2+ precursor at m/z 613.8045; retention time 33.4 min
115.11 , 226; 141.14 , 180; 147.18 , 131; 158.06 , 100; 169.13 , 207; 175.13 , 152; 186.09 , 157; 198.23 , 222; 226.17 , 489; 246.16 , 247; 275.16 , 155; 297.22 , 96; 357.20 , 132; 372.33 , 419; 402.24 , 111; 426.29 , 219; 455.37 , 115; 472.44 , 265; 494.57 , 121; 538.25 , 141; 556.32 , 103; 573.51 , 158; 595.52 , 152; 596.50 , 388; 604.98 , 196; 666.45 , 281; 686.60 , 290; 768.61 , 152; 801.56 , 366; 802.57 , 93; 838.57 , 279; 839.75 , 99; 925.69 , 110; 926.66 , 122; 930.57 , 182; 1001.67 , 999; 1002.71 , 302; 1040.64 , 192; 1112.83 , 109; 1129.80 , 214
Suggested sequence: PQAEDITPEAR [secure]
Mass error: +0.5 ppm | Protein match: Citrate synthase (gltA, Q9RWB2) | Location: 108-118 | Species: Deinococcus radiodurans | Precursor neutral mass: 1225.594 Da | Specificity: one end was not made by the enzyme | Residues the ladder does not order: P8-E9
Peak annotations:
175.13,y1
198.23,a2
226.17,b2
246.16,y2
297.22,b3
426.29,b4
455.37,y4-NH3
472.44,y4
556.32,y5-NH3 or y10-H2O^2
573.51,y5
604.98,parent-H2O^2
686.60,y6
801.56,y7
802.57,y7 13C
930.57,y8
1001.67,y9
1002.71,y9 13C
1129.80,y10

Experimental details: The sample was digested using trypsin. MS2 fragmentation method: HCD. Fragments were measured at unit resolution, so match them within 0.5 m/z.